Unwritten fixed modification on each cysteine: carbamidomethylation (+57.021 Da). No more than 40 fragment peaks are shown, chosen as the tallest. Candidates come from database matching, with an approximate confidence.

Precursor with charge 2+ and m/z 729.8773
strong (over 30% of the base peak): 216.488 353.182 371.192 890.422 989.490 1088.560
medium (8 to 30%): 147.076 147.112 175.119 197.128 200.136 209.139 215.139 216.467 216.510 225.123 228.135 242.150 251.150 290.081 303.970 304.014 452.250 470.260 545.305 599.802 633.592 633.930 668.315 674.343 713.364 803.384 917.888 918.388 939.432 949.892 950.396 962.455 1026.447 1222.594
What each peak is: 890.42: y7+ | 989.49: y8+ | 353.18: b3-H2O+ | 1088.56: y9+ | 371.19: b3+ | 175.12: y1+ | 803.38: y6+ | 215.14: a2+ | 674.34: y5+ | 452.25: b4-H2O+ | 470.26: b4+ | 225.12: b2-H2O+ | 599.80: y10-H2O++ | 545.31: y4+ | 228.14: internal QV | 242.15: internal IQ
Leading candidate: EIQVVSEEELQR
Match probability: 99%
Close rivals: none in contention
Matched intensity: 56% | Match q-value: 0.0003 | Source protein: Golgi membrane protein 1 (GOLM1, A0AAA9SKW7) | Organism: Bos taurus | Residues whose order the peaks leave open: E1-Q3, E9-Q11

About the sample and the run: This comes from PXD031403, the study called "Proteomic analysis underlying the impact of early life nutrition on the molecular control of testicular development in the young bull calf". organism=Bos taurus. Experimental condition: material: testes parenchyma. The proteins were cleaved with trypsin. Fragmentation: HCD; instrument: Q Exactive.